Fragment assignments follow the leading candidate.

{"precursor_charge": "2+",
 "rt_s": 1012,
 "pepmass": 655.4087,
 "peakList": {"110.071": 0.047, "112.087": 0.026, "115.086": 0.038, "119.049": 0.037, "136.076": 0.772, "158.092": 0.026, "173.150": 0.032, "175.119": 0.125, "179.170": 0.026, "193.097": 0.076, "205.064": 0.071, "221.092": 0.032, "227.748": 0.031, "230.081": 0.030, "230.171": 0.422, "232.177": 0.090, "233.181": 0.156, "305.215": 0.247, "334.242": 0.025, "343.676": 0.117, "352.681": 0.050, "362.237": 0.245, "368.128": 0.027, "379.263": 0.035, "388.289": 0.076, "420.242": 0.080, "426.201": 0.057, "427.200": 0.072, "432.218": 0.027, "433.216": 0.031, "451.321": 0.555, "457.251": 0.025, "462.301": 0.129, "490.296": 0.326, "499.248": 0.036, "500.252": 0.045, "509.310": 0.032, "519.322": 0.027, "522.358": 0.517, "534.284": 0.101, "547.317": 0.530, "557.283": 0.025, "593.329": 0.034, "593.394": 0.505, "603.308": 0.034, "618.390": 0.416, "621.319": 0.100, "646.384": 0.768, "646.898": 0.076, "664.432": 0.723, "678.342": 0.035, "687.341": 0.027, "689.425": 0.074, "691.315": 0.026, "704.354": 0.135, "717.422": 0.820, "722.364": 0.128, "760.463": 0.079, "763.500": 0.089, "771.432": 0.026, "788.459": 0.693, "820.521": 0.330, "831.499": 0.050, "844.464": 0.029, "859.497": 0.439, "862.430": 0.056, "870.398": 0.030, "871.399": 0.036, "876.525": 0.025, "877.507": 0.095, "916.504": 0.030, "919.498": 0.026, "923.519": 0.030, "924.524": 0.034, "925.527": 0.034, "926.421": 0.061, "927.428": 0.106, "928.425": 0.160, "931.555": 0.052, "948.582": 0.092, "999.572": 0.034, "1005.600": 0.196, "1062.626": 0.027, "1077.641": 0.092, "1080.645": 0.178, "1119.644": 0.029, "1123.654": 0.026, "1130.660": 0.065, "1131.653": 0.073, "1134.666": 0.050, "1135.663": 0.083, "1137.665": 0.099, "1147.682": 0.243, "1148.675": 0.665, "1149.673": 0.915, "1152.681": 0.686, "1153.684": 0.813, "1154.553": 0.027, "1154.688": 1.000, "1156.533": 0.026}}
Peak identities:
* 451.32 = y1
* 522.36 = y2
* 593.39 = y3
* 664.43 = y4
* 763.50 = y5
* 820.52 = y6
* 948.58 = y7
* 362.24 = b1
* 490.30 = b2
* 547.32 = b3
* 646.38 = b4
* 717.42 = b5
* 788.46 = b6
* 859.50 = b7
* 931.56 = y7-NH3
* 771.43 = b6-NH3
* 334.24 = a1
* 462.30 = a2
* 519.32 = a3
* 618.39 = a4
* 689.43 = a5
* 760.46 = a6
* 831.50 = a7
* 646.90 = precursor-NH3 2+
* 305.22 = tag ion
Likeliest peptide: (+304.21)-GQGVAAAK(+304.21)
Probability: 99%
Formula: C45[13C]14H102N12[15N]4O16
Monoisotopic mass: 1308.8011 Da
Precursor error: +1.3 ppm
Bond coverage: 7 of 7
Source protein: Coiled-coil and C2 domain-containing protein 1B (CC2D1B, Q5T0F9)
Protein's organism: Homo sapiens
Observed mass: 1308.803 Da
Order not fixed by the main ion series: none

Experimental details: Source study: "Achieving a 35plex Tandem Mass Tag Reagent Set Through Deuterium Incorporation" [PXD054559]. Organism: Homo sapiens. Recorded for this sample: material: cells. Enzymatic digestion was performed using trypsin. Ion dissociation was performed by HCD.